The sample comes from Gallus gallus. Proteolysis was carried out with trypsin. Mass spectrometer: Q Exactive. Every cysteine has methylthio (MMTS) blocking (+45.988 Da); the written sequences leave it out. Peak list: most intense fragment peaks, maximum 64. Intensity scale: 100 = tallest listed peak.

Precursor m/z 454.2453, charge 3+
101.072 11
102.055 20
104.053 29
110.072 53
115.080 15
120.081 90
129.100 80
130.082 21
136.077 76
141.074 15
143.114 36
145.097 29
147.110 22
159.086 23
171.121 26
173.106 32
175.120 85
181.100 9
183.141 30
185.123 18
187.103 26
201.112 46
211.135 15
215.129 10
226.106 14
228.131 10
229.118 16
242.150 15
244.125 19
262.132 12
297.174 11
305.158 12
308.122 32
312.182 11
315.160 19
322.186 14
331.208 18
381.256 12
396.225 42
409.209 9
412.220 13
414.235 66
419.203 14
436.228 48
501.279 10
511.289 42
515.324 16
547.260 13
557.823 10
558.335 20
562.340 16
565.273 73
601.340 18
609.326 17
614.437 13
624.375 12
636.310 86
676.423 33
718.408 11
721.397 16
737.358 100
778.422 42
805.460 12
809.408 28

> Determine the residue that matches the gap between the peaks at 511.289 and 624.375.
A difference of 113.086 is observed; it matches leucine or isoleucine (L/I), residue mass 113.084.

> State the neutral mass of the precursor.
That works out to 1359.714 Da: (m/z − 1.00728) × 3.

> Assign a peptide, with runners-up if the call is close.
* ADKVPITAENFR	secure

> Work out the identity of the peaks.
ion	m/z
E immonium	102.055
F immonium	120.081
y1	175.120
y2-NH3	305.158
y2	322.186
b4-H2O	396.225
b4	414.235
y3-NH3	419.203
y3	436.228
b5	511.289
y4-H2O	547.260
y4	565.273
b6	624.375
y5	636.310
y6	737.358

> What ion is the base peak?
It is y6 at m/z 737.358: the last 6 residues (TAENFR), charge 1+.

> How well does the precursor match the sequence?
Since the calculated m/z is 454.2455, the error works out to -0.4 ppm.

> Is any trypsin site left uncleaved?
The peptide has 1, after K3.